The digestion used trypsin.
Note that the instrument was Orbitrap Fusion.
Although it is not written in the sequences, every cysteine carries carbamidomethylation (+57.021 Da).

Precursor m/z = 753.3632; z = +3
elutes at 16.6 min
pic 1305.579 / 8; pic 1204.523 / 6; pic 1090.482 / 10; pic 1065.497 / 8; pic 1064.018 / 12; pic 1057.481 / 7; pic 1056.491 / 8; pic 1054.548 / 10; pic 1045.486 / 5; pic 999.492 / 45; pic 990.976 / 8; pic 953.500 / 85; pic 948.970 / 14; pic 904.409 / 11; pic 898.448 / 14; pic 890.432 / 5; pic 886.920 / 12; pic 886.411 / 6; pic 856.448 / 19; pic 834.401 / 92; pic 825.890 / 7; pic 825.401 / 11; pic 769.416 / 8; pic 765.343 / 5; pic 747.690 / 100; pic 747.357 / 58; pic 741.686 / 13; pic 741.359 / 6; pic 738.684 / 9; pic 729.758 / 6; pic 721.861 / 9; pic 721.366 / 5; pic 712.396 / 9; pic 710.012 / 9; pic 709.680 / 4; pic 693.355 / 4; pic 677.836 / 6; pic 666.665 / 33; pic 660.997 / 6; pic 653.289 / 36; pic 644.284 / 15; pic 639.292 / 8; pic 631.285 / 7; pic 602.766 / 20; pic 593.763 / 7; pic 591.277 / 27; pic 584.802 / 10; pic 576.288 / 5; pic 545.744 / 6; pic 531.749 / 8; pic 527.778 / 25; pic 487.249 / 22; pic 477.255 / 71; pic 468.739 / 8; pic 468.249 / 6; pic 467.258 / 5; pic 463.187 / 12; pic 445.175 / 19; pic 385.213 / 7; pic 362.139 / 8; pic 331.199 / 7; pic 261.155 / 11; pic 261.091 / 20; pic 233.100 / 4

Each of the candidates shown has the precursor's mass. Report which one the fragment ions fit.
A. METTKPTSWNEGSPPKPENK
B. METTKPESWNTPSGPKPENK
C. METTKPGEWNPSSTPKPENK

B; METTKPESWNTPSGPKPENK.

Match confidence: almost certain, 99%
Marked peaks:
* 261.091 = b2
* 261.155 = y2
* 331.199 = internal TTK
* 362.139 = b3
* 385.213 = y7(2+)
* 445.175 = b4-H2O
* 463.187 = b4
* 467.258 = internal PSGPK
* 468.249 = y9-H2O(2+)
* 468.739 = y9-NH3(2+)
* 477.255 = y9(2+)
* 487.249 = y4
* 527.778 = y10(2+)
* 545.744 = b9(2+)
* 576.288 = y11-NH3(2+)
* 584.802 = y11(2+)
* 591.277 = b5
* 593.763 = b10-H2O(2+)
* 602.766 = b10(2+)
* 644.284 = b11-H2O(2+)
* 653.289 = b11(2+)
* 666.665 = y18(3+)
* 677.836 = y12(2+)
* 709.680 = y19(3+)
* 710.012 = y19(3+)+i
* 712.396 = y6
* 747.357 = prec-H2O(3+)
* 747.690 = prec-NH3(3+)
* 769.416 = y7
* 825.401 = y15-H2O(2+)
* 825.890 = y15-NH3(2+)
* 834.401 = y15(2+)
* 856.448 = y8
* 886.411 = b16(2+)
* 886.920 = b16(2+)+i
* 898.448 = y16(2+)
* 904.409 = b8
* 948.970 = y17(2+)
* 953.500 = y9
* 990.976 = y18-NH3(2+)
* 999.492 = y18(2+)
* 1054.548 = y10
* 1056.491 = b19(2+)
* 1064.018 = y19(2+)
* 1090.482 = b9
* 1204.523 = b10
* 1305.579 = b11